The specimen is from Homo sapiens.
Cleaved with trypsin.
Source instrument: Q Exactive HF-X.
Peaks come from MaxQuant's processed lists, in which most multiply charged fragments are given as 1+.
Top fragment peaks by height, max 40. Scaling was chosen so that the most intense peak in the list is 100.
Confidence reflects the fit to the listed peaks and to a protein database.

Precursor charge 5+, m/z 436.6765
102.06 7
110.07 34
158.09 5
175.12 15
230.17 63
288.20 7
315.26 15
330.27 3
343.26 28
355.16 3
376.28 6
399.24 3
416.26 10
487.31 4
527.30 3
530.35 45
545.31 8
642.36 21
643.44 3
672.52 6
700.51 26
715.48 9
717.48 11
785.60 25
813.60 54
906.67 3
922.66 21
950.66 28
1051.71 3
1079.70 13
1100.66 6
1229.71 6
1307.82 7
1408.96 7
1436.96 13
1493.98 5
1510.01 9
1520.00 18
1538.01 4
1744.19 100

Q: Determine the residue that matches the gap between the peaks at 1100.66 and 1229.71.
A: Spacing 129.05 -> glutamate (E), residue mass 129.04.

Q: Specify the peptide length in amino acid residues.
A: Its length is 12 residues.

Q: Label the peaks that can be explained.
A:
y1	175.12
y2	288.20
y3	416.26
y4	545.31
y5	642.36
y7	1100.66
y8	1229.71
b1	343.26
b2	700.51
b3	813.60
b4	950.66
b5	1079.70
b6	1436.96
b7	1538.01
y1-NH3	158.09
y3-NH3	399.24
y4-H2O	527.30
b7-H2O	1520.00
a1	315.26
a2	672.52
a3	785.60
a4	922.66
a5	1051.71
a6	1408.96
a7	1510.01
internal-PEQ	355.16
internal-EK[TMT6plex]	487.31
E immonium	102.06
H immonium	110.07
whole tag	230.17

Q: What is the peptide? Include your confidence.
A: [TMT6plex]-LK[TMT6plex]LHEK[TMT6plex]TPEQLR
Certainty: confident, 99%
Other possibilities: n/a

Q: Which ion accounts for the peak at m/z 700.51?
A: m/z 700.51 is identified as b2, representing the first 2 residues (LK), charge 1+.

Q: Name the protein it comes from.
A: Medium-chain acyl-CoA ligase ACSF2, mitochondrial (ACSF2, Q96CM8), residues 291 to 302.

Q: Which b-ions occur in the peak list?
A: b1, b2, b3, b4, b5, b6 and b7.